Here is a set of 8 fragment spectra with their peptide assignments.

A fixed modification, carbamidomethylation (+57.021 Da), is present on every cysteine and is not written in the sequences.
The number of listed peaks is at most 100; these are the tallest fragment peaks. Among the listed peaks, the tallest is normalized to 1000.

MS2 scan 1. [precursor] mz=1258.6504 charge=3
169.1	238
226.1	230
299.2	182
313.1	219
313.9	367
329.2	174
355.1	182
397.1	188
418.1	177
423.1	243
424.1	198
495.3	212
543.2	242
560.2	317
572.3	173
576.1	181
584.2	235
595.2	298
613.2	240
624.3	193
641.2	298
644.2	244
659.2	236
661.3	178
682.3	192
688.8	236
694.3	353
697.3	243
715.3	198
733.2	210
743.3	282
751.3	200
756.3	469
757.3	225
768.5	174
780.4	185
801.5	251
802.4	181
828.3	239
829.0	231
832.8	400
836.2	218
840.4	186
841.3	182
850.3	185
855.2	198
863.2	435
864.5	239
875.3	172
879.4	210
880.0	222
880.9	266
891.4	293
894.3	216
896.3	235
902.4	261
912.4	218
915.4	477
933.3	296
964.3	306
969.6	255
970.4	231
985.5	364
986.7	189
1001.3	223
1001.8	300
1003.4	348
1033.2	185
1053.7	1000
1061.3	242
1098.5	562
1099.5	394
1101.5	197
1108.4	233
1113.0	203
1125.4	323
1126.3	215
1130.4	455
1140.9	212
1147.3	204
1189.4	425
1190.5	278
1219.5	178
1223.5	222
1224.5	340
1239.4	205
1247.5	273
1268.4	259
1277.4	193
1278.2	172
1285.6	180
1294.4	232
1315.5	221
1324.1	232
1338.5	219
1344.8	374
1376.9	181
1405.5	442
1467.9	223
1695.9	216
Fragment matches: {"423.1": "y3 +M(ox)EK", "418.1": "y7(2+)", "964.3": "y8 +E", "1189.4": "y10 +PQ", "595.2": "y10(2+)", "915.4": "y16(2+)", "1338.5": "y24(2+)", "572.3": "b5", "756.3": "b7 +LA", "985.5": "b9 +TQ", "1098.5": "b10 +L", "694.3": "b13(2+) +STT", "1405.5": "b26(2+)", "840.4": "b8-NH3", "757.3": "b7 M+1", "1099.5": "b10 M+1", "1190.5": "y10 M+1"}
Possible identities:
* NKLDTLATQLSTTETITIPTNITNPQEVEALM(ox)EK (0.90)

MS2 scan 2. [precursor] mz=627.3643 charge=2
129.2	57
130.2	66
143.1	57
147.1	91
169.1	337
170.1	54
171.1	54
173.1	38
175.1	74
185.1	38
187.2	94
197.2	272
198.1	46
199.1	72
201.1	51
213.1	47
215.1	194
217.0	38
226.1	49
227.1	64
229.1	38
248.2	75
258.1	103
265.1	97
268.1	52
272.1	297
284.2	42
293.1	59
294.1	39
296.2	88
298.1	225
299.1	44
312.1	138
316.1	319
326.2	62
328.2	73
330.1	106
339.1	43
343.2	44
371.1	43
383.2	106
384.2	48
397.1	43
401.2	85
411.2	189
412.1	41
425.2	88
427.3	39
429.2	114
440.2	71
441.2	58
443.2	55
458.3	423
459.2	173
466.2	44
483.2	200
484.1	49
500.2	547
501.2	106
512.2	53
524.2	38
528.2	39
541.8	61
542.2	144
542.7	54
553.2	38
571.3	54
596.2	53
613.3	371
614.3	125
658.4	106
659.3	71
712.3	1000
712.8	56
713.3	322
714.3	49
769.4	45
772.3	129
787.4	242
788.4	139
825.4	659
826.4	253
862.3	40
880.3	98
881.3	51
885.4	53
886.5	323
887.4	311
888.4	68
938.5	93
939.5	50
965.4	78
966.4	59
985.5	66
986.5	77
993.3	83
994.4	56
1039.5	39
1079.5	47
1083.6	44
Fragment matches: {"175.1": "y1 +R", "500.2": "y4 +PNN", "613.3": "y5 +I", "712.3": "y6 +V", "825.4": "y7 +I", "938.5": "y8 +L", "1039.5": "y9 +T", "215.1": "b2 +VD", "316.1": "b3 +T", "429.2": "b4 +L", "542.2": "b5 +I", "1079.5": "b10", "272.1": "y2-NH3", "483.2": "y4-NH3", "596.2": "y5-NH3", "197.2": "b2-H2O", "298.1": "b3-H2O", "411.2": "b4-H2O", "524.2": "b5-H2O", "187.2": "a2", "401.2": "a4", "412.1": "b4-H2O M+1", "484.1": "y4-NH3 M+1", "501.2": "y4 M+1", "614.3": "y5 M+1", "826.4": "y7 M+1", "939.5": "y8 M+1"}
Possible identities:
* VDTLIVIPNNR (0.99)

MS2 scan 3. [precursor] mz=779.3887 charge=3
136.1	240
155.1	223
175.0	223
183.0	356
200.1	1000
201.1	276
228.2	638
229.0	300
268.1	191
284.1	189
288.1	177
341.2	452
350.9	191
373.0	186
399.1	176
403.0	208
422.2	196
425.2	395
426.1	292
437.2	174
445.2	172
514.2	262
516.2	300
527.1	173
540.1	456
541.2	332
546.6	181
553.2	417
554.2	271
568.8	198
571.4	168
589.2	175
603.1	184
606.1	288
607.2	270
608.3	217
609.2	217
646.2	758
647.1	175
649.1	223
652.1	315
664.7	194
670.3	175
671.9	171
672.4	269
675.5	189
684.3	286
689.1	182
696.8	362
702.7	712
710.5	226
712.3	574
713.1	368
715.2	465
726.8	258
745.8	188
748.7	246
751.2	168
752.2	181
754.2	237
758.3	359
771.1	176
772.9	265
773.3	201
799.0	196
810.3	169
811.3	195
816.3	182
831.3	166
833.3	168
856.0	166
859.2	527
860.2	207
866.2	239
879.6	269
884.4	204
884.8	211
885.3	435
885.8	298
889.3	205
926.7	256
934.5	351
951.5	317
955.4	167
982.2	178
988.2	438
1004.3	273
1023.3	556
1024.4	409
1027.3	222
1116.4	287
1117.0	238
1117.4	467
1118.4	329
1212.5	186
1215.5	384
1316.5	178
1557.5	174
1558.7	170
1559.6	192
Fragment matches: {"175.0": "y1 +R", "425.2": "y3 +SY", "540.1": "y4 +D", "712.3": "y6 +GD", "859.2": "y7 +F", "988.2": "y8 +E", "1116.4": "y9 +K", "1215.5": "y10 +V", "751.2": "y13(2+) +GEV", "1557.5": "y14 +G", "884.8": "y16(2+) +PL", "228.2": "b2 +NL", "341.2": "b3 +I", "437.2": "b4-H2O", "200.1": "a2", "136.1": "imm. Y", "860.2": "y7 M+1", "1558.7": "y14 M+1"}
Possible identities:
* NLINNPLGGEVVKEFGDDSYR (0.99)

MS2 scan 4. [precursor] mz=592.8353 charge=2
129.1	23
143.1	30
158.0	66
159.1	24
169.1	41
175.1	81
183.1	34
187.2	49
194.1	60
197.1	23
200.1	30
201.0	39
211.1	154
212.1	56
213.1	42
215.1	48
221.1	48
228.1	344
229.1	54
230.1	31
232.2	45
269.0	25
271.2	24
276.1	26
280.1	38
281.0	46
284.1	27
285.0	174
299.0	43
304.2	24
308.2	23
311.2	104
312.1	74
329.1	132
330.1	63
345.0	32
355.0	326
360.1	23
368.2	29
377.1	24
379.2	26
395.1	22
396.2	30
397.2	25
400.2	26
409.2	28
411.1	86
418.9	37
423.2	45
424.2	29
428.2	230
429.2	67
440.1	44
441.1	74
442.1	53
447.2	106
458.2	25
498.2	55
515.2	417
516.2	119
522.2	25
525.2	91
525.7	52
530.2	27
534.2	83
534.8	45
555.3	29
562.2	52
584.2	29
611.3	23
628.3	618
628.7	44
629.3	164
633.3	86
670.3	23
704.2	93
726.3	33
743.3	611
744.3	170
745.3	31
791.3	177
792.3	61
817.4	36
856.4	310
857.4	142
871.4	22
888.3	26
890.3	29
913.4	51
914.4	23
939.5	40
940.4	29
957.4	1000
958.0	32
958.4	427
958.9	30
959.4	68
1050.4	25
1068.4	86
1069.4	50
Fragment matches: {"175.1": "y1 +R", "232.2": "y2 +G", "428.2": "y4 +PV", "515.2": "y5 +S", "628.3": "y6 +I", "743.3": "y7 +D", "856.4": "y8 +L", "957.4": "y9 +T", "228.1": "b2 +VQ", "329.1": "b3 +T", "670.3": "b6 +LDI", "158.0": "y1-NH3", "215.1": "y2-NH3", "411.1": "y4-NH3", "498.2": "y5-NH3", "611.3": "y6-NH3", "726.3": "y7-NH3", "939.5": "y9-H2O", "1068.4": "y10-NH3", "534.2": "y10-H2O(2+)", "211.1": "b2-NH3", "311.2": "b3-H2O", "200.1": "a2", "429.2": "y4 M+1", "516.2": "y5 M+1", "744.3": "y7 M+1", "857.4": "y8 M+1", "1069.4": "y10-NH3 M+1"}
Possible identities:
* VQTLDISPVGR (0.99)

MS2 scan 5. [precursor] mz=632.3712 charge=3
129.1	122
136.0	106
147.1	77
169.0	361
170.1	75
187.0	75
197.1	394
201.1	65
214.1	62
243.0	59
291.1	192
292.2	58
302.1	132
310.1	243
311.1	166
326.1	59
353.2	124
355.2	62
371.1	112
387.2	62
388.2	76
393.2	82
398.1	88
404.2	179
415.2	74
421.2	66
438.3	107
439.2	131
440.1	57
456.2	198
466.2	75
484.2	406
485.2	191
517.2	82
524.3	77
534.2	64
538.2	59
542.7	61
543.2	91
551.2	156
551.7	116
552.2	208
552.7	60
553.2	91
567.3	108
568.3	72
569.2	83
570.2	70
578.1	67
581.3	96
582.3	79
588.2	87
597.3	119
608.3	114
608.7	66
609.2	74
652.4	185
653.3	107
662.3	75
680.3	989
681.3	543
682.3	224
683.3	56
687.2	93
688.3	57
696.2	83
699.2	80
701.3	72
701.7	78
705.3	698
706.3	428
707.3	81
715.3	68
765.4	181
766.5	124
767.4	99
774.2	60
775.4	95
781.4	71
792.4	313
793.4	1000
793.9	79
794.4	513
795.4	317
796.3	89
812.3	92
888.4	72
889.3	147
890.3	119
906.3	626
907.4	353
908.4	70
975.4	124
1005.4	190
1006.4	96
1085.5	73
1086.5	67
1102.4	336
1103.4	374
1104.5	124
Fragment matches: {"147.1": "y1 +K", "291.1": "y3 +GS", "404.2": "y4 +I", "551.2": "y5 +F", "608.3": "y6 +G", "705.3": "y7 +P", "792.4": "y8 +S", "906.3": "y9 +N", "1005.4": "y10 +V", "1102.4": "y11 +P", "551.7": "y11(2+)", "371.1": "b3 +KLE", "484.2": "b4 +I", "581.3": "b5 +P", "680.3": "b6 +V", "793.4": "b7 +I", "1103.4": "b10 +PVN", "387.2": "y4-NH3", "534.2": "y5-NH3", "687.2": "y7-H2O", "888.4": "y9-H2O", "889.3": "y9-NH3", "466.2": "b4-H2O", "662.3": "b6-H2O", "214.1": "a2", "456.2": "a4", "652.4": "a6", "765.4": "a7", "353.2": "b3-H2O or y7(2+)", "775.4": "b7-H2O or y8-NH3", "681.3": "b6 M+1", "907.4": "y9 M+1", "1006.4": "y10 M+1", "1104.5": "b10 M+1"}
Possible identities:
* KLEIPVIPVNSPGFIGSK (0.99)

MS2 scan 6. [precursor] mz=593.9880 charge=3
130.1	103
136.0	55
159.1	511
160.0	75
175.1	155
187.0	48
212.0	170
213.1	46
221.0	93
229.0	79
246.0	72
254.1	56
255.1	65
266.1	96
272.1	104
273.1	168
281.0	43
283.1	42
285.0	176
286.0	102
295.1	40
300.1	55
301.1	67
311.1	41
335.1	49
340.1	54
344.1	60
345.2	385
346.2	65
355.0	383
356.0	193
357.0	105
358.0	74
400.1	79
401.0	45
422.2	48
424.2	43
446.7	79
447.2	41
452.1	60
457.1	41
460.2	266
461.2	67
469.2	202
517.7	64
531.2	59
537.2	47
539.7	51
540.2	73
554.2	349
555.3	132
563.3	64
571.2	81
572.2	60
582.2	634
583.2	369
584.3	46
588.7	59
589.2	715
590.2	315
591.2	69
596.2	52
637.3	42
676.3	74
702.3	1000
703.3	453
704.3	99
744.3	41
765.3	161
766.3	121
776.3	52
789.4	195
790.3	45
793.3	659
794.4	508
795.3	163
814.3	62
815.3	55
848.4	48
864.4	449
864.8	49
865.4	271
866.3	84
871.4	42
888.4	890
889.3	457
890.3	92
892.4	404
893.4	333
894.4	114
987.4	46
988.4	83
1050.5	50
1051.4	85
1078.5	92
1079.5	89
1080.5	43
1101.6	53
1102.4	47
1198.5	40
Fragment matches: {"175.1": "y1 +R", "246.0": "y2 +A", "345.2": "y3 +V", "460.2": "y4 +D", "589.2": "y5 +E", "702.3": "y6 +L", "888.4": "y7 +W", "987.4": "y8 +V", "1101.6": "y9 +N", "1198.5": "y10 +P", "254.1": "b2 +RP", "469.2": "b4 +SQ", "582.2": "b5 +L", "340.1": "b6(2+) +P", "793.3": "b7 +N", "892.4": "b8 +V", "446.7": "b8(2+)", "1078.5": "b9 +W", "596.2": "b10(2+) +L", "229.0": "y2-NH3", "571.2": "y5-H2O", "871.4": "y7-NH3", "452.1": "b4-NH3", "159.1": "imm. W", "461.2": "y4 M+1", "590.2": "y5 M+1", "703.3": "y6 M+1", "889.3": "y7 M+1"}
Possible identities:
* RPSQLPNVWLEDVAR (0.99)

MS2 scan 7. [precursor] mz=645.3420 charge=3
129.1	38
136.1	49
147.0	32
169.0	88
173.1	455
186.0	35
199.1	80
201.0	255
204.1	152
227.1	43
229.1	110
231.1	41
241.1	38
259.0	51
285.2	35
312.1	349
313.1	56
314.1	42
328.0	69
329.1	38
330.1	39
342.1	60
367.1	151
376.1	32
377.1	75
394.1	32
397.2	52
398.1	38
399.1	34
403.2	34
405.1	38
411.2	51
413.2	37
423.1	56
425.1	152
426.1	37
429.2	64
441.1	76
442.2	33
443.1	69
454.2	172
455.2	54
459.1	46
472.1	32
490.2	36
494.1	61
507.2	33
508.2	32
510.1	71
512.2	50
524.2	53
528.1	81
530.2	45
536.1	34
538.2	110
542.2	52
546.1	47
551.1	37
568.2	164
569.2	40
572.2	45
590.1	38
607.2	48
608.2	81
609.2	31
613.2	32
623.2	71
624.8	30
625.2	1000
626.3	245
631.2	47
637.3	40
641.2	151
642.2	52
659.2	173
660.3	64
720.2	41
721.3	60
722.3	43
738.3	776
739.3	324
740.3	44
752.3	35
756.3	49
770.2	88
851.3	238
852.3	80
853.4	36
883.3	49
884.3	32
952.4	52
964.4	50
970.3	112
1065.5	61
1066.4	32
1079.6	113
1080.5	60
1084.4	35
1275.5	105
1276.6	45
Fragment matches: {"147.0": "y1 +K", "204.1": "y2 +G", "367.1": "y3 +Y", "454.2": "y4 +S", "568.2": "y5 +N", "625.2": "y6 +G", "738.3": "y7 +I", "851.3": "y8 +L", "964.4": "y9 +L", "1079.6": "y10 +D", "1275.5": "y12 +PV", "201.0": "b2 +SL", "429.2": "b4 +LD", "530.2": "b5 +T", "659.2": "b6 +E", "756.3": "b7 +P", "970.3": "b9 +VD", "542.2": "b10(2+) +L", "186.0": "y2-H2O", "551.1": "y5-NH3", "607.2": "y6-H2O", "608.2": "y6-NH3", "721.3": "y7-NH3", "411.2": "b4-H2O", "512.2": "b5-H2O", "641.2": "b6-H2O", "952.4": "b9-H2O", "1065.5": "b10-H2O", "173.1": "a2", "455.2": "y4 M+1", "569.2": "y5 M+1", "609.2": "y6-NH3 M+1", "626.3": "y6 M+1", "642.2": "b6-H2O M+1", "660.3": "b6 M+1", "739.3": "y7 M+1", "852.3": "y8 M+1", "1066.4": "b10-H2O M+1", "1080.5": "y10 M+1", "1276.6": "y12 M+1"}
Possible identities:
* SLLDTEPVDLLIGNSYGK (0.99)

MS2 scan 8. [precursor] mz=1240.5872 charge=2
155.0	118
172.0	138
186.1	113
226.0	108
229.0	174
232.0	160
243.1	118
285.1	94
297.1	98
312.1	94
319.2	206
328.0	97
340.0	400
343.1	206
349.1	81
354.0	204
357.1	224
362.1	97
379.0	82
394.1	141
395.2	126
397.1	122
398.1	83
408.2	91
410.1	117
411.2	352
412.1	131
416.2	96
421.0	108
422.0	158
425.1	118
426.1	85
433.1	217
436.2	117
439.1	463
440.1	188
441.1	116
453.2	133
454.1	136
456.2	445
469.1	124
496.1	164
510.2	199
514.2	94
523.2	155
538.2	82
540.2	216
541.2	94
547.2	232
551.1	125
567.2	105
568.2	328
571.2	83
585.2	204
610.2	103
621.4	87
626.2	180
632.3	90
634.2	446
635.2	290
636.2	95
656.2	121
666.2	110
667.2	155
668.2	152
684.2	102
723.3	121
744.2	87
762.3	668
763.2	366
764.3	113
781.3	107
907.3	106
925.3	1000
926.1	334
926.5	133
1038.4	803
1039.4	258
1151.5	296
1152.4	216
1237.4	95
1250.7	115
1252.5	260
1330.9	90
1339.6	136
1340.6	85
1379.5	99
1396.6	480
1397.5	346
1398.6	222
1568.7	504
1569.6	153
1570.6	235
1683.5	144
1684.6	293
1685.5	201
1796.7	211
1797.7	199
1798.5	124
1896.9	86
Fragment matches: {"232.0": "y2 +GR", "319.2": "y3 +S", "433.1": "y4 +N", "547.2": "y5 +N", "634.2": "y6 +S", "762.3": "y7 +Q", "925.3": "y8 +Y", "1038.4": "y9 +L", "1151.5": "y10 +I", "1252.5": "y11 +T", "1339.6": "y12 +S", "1396.6": "y13 +G", "1568.7": "y15 +GD", "1683.5": "y16 +D", "1796.7": "y17 +L", "172.0": "b2 +GN", "243.1": "b3 +A", "357.1": "b4 +N", "456.2": "b5 +V", "585.2": "b6 +E", "684.2": "b7 +V", "744.2": "y7-H2O", "907.3": "y8-H2O", "1379.5": "y13-NH3", "155.0": "b2-NH3", "226.0": "b3-NH3", "340.0": "b4-NH3", "439.1": "b5-NH3", "567.2": "b6-H2O", "568.2": "b6-NH3", "666.2": "b7-H2O", "667.2": "b7-NH3", "656.2": "a7", "440.1": "b5-NH3 M+1", "763.2": "y7 M+1", "926.1": "y8 M+1", "1039.4": "y9 M+1", "1152.4": "y10 M+1", "1340.6": "y12 M+1", "1397.5": "y13 M+1", "1569.6": "y15 M+1", "1797.7": "y17 M+1"}
Possible identities:
* GNANVEVLDGDGSTILYQSNNSGR (0.99)

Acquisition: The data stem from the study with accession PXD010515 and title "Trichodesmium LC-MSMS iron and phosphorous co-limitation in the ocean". Taxonomy: Trichodesmium erythraeum IMS101. Digestion was done with trypsin. The mass spectrometer used for acquisition was Orbitrap Fusion. Fragment m/z values are accurate only to about 0.5.